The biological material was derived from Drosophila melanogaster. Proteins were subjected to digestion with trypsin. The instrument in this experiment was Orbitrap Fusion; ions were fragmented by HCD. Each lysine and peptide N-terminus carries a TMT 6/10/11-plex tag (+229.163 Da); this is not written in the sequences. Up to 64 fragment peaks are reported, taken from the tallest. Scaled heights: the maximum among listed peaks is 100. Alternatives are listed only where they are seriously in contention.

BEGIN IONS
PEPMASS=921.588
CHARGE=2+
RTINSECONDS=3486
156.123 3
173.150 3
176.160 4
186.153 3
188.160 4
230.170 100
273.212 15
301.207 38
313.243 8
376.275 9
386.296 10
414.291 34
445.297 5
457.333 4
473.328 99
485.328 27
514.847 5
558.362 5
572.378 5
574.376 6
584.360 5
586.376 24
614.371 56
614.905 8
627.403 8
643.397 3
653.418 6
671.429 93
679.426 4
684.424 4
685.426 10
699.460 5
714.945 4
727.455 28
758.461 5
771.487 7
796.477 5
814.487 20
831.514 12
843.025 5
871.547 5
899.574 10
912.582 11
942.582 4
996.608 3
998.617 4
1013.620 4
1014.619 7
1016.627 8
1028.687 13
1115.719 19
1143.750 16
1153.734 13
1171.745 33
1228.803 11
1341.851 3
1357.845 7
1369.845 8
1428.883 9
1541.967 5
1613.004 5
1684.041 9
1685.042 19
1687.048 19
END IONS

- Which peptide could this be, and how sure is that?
  ALAELSKPTPK - near certain

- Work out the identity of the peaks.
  [(230.17, "intact tag"), (473.33, "y2"), (671.43, "y4"), (614.37, "b4"), (301.21, "b1"), (414.29, "b2"), (1171.75, "b7"), (727.46, "b5"), (485.33, "b3"), (586.38, "b7²⁺"), (814.49, "b6"), (1115.72, "y6"), (1143.75, "a7"), (273.21, "a1"), (1028.69, "y5"), (1153.73, "b7-H2O"), (1228.80, "y7"), (912.58, "precursor-H2O²⁺"), (685.43, "b9²⁺"), (386.30, "a2"), (376.28, "y1"), (1428.88, "y9"), (1369.85, "b9"), (614.91, "y7²⁺"), (1357.85, "y8"), (771.49, "y10²⁺"), (574.38, "y3"), (653.42, "y4-H2O"), (699.46, "a5"), (514.85, "y5²⁺"), (796.48, "b6-H2O"), (445.30, "internal-SK"), (558.36, "y6²⁺"), (1541.97, "y10"), (714.95, "y9²⁺"), (457.33, "a3"), (679.43, "y8²⁺"), (1341.85, "a9"), (643.40, "internal-SKPT")]

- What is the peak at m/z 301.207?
  At m/z 301.207 the ion is b1, which denotes the first residue (A), charge 1+.

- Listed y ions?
  y1, y2, y3, y4, y5, y6, y7, y8, y9 and y10.

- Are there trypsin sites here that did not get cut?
  Count: 0.